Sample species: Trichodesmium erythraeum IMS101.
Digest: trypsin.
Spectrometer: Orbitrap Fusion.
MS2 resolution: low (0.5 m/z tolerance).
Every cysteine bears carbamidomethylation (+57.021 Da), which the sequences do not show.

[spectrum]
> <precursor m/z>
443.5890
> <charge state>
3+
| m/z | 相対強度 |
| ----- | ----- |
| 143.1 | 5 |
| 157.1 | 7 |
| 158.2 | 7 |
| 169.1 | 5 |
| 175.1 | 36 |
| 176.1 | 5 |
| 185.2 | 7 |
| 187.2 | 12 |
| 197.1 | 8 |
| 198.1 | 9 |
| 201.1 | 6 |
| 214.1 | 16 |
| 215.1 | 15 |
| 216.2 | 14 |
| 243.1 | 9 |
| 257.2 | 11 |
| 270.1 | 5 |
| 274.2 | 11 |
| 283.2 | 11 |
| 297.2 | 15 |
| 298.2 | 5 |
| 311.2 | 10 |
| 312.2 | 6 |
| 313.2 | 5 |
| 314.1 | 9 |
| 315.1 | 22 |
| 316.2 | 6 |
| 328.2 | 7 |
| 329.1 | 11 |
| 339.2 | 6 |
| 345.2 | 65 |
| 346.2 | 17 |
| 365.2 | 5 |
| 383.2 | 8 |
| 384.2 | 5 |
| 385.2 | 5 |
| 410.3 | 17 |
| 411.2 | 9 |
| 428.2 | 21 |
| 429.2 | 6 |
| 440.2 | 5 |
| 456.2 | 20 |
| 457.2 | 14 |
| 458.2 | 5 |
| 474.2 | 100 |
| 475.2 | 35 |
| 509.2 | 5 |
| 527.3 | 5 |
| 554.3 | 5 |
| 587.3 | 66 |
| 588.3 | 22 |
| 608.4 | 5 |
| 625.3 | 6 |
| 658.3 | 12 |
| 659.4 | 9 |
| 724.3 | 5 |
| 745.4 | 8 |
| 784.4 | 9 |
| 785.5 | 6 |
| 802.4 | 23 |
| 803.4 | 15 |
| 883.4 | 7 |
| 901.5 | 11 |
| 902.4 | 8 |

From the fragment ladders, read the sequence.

The precursor ion (m/z 443.5890, charge 3+) has a neutral mass of 1327.745 Da.

From a start of water plus a proton (19.018), the y ions read from the C-terminal end:
y1 175.1: +156.1 = R
y2 274.2: +99.1 = V
y3 345.2: +71.0 = A
y4 474.2: +129.0 = E
y5 587.3: +113.1 = L/I
y6 658.3: +71.0 = A
y7 745.4: +87.1 = S
y8 802.4: +57.0 = G
y9 901.5: +99.1 = V
From the last y ion to the whole peptide (MH+): 427.3 = a stretch that the mass alone does not identify

Reading the b ions from the N-terminus, with a proton (1.007) as the start:
b2 214.1: +213.1 = a mass that would fit G + R, or N + V
b3 315.1: +101.0 = T
b4 428.2: +113.1 = L/I
b5 527.3: +99.1 = V

Together the steps give <gap 213.1>TLVGSALEAVR, with each open stretch written as its mass. Leu and Ile weigh the same, so both are written L.

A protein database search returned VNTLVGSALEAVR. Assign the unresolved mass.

VN weighs 213.111, for the gap of 213.1.
Calculated mass 1327.746 Da; observed 1327.745 Da.

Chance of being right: 99%
Fragment annotation:
m/z 175.1: y1
m/z 274.2: y2
m/z 345.2: y3
m/z 474.2: y4
m/z 587.3: y5
m/z 658.3: y6
m/z 745.4: y7
m/z 802.4: y8
m/z 901.5: y9
m/z 214.1: b2
m/z 315.1: b3
m/z 428.2: b4
m/z 527.3: b5
m/z 157.1: y1-18
m/z 257.2: y2-17
m/z 328.2: y3-17
m/z 456.2: y4-18
m/z 784.4: y8-18
m/z 197.1: b2-17
m/z 297.2: b3-18
m/z 410.3: b4-18
m/z 509.2: b5-18
m/z 724.3: b8-18
m/z 429.2: b4 13C
m/z 475.2: y4 13C
m/z 588.3: y5 13C
m/z 803.4: y8 13C